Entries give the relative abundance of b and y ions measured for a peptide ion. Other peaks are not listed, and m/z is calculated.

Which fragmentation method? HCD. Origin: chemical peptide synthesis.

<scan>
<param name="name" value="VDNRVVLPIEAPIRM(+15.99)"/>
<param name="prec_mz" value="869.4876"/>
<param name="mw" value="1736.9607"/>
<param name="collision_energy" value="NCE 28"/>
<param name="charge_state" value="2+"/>
<mzs>166.053 485.247 603.328 705.419 762.440 786.965 796.468 942.508 1055.592 1135.647 1206.684</mzs>
<intensities>2 2 8 1 100 7 6 4 1 7 2</intensities>
<ann>"y1" "b4" "y5" "y12^2" "y13^2" "b14^2" "b7" "y8" "y9" "b10" "b11"</ann>
</scan>

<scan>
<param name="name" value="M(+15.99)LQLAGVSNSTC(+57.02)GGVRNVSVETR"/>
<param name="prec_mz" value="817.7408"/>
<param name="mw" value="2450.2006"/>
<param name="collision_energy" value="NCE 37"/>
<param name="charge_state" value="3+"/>
<mzs>175.119 261.127 276.167 389.185 405.209 502.269 591.310 717.860 761.376 804.421 861.913 911.447 930.956 939.958 975.477 1032.019 1088.528 1096.048</mzs>
<intensities>25 23 45 68 6 8 7 6 11 8 44 17 5 83 100 82 7 35</intensities>
<ann>"y1" "b2" "y2" "b3" "y3" "b4" "y5" "y13^2" "y14^2" "y7" "y16^2" "y17^2" "b18^2" "y18^2" "y19^2" "y20^2" "b21^2" "y21^2"</ann>
</scan>

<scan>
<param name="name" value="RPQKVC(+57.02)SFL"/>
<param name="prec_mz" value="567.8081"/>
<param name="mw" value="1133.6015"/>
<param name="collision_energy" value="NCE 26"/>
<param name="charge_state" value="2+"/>
<mzs>132.102 254.161 279.170 366.202 382.220 385.211 428.727 502.261 510.315 526.233 609.383 753.396 769.414 856.446 881.455 978.508 1003.514</mzs>
<intensities>3 12 23 4 12 11 19 100 10 10 34 2 18 18 4 6 4</intensities>
<ann>"y1" "b2" "y2" "y3" "b3" "b6^2" "b7^2" "b8^2" "b4" "y4" "b5" "y6" "b6" "b7" "y7" "y8" "b8"</ann>
</scan>

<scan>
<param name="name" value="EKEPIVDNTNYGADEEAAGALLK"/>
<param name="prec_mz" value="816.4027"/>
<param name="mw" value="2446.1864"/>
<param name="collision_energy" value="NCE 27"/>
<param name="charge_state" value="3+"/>
<mzs>147.113 258.145 260.197 373.281 387.187 444.318 501.340 572.377 597.324 643.414 652.312 654.328 696.393 772.456 811.420 901.499 925.463 1016.526 1026.510 1087.563 1140.553 1144.584 1303.616 1307.648 1421.691</mzs>
<intensities>30 10 35 30 35 5 45 40 10 70 10 5 20 45 20 35 10 65 10 40 30 100 10 25 10</intensities>
<ann>"y1" "b2" "y2" "y3" "b3" "y4" "y5" "y6" "b5" "y7" "b11^2" "y13^2" "b6" "y8" "b7" "y9" "b8" "y10" "b9" "y11" "b10" "y12" "b11" "y13" "y14"</ann>
</scan>